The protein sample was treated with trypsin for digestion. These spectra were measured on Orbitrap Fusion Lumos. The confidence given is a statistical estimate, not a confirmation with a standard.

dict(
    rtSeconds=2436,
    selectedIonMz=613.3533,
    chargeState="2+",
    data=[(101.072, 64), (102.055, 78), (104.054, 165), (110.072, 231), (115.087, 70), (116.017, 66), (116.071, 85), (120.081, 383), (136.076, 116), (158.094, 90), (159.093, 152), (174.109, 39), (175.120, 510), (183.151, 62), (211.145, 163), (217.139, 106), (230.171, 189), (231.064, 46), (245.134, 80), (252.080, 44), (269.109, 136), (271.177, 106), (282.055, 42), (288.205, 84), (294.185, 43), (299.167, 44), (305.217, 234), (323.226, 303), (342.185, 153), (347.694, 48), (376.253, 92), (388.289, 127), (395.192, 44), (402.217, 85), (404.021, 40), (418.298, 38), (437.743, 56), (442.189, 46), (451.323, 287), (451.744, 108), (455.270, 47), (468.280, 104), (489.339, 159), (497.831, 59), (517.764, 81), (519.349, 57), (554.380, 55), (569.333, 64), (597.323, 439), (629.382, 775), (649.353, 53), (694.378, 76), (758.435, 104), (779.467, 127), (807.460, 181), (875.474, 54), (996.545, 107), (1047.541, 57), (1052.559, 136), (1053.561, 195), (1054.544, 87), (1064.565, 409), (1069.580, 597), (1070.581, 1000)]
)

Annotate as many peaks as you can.
175.120 [y1+ +R] | 288.205 [y2+ +L] | 629.382 [y5+ +PLM] | 468.280 [b1+ +(+304.21)-Y] | 597.323 [b2+ +E] | 694.378 [b3+ +P] | 807.460 [b4+ +L] | 158.094 [y1-NH3+] | 271.177 [y2-NH3+] | 402.217 [y3-NH3+] | 569.333 [a2+] | 779.467 [a4+] | 342.185 [int PLM] | 455.270 [int PLML] | 102.055 [immonium E] | 104.054 [immonium M] | 136.076 [immonium Y] | 305.217 [cleaved tag]

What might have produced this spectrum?
- (+304.21)-YEPLMLR | 98%

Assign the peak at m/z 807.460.
m/z 807.460 corresponds to b4+, i.e. the first 4 residues (YEPL), charge 1+.

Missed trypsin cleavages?
Zero.

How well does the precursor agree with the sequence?
With a calculated m/z of 613.3503, the error comes to +4.8 ppm.

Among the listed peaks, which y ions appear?
y1, y2 and y5.